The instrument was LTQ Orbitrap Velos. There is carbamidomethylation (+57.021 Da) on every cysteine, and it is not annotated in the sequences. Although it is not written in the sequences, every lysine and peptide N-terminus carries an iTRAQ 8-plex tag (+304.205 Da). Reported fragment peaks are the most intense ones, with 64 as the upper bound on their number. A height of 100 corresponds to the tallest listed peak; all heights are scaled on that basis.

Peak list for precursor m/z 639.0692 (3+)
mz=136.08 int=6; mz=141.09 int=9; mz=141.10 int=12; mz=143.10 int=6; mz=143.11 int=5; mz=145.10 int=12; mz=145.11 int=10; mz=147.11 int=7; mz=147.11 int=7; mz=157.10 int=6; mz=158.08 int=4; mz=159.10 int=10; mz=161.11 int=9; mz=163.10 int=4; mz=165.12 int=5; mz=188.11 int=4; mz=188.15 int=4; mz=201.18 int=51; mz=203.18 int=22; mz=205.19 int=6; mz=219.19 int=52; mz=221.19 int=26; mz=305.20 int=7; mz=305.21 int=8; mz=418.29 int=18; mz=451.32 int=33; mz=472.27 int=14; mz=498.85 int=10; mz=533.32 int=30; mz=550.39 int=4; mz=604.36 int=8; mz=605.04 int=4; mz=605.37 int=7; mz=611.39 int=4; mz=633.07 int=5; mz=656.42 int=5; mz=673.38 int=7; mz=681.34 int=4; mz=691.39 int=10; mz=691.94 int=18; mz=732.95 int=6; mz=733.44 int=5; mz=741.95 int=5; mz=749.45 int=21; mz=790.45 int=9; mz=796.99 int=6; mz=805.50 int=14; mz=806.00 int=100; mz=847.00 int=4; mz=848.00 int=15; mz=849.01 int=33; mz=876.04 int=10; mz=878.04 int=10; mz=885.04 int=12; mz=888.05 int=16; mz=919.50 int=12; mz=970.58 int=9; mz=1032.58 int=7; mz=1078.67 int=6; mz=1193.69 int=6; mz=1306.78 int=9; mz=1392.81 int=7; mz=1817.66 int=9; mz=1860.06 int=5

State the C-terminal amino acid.
Lysine, written K.

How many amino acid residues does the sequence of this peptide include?
9 residues.

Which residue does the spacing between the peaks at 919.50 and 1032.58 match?
Gap 113.08: leucine or isoleucine (L/I), residue mass 113.08.

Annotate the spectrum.
451.32 y1 +K, 498.85 y3++ +LK, 656.42 y6++ +SVE, 691.94 y7++ +A, 749.45 y8++ +D, 418.29 b1 +L, 533.32 b2 +D, 604.36 b3 +A, 691.39 b4 +S, 790.45 b5 +V, 919.50 b6 +E, 1032.58 b7 +L, 732.95 b8++ +K, 673.38 b4-H2O, 633.07 p-H2O+++, 305.21 cleaved tag, 733.44 b8++ iso1

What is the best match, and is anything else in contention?
* LDASVELKK (confidence 99%)

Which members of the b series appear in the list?
b1, b2, b3, b4, b5, b6, b7 and b8.

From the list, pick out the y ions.
y1, y3, y6, y7 and y8.

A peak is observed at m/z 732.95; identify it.
m/z 732.95: b8++, the first 8 residues (LDASVELK), charge 2+.

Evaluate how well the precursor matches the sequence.
By calculation the m/z is 639.0712, which means an error of -3.1 ppm.